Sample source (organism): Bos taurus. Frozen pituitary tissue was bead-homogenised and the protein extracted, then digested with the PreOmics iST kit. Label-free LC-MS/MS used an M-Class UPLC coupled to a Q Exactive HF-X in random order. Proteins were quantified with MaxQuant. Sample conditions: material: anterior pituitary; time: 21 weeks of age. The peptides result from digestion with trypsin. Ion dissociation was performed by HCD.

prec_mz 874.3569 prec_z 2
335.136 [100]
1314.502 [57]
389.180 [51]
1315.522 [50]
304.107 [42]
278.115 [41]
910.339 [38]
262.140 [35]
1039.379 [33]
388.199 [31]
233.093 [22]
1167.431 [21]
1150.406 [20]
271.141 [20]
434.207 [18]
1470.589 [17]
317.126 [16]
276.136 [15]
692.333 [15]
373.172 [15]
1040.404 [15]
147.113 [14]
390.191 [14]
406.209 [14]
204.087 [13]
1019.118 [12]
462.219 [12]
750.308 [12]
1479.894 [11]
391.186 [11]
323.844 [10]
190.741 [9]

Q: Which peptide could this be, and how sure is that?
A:
- YNGVFQEC[Carbamidomethyl]C[Carbamidomethyl]QAEDK | near certain

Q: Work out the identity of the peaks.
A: y1 (147.11), y2 (262.14), int(NGV) (271.14), int(FQ) (276.14), b2 (278.12), b3-H2O (317.13), b3 (335.14), y3-H2O (373.17), y3 (391.19), a4 (406.21), b4 (434.21), y4 (462.22), y6 (750.31), y7 (910.34), y8 (1039.38), y9-NH3 (1150.41), y9 (1167.43), y10 (1314.50), y12 (1470.59)

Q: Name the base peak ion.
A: m/z: 335.136 | Ion: b3 | Description: the first 3 residues (YNG), charge 1+

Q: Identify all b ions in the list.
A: b2, b3 and b4.

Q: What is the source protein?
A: Albumin (ALB, P02769), residues 184 to 197.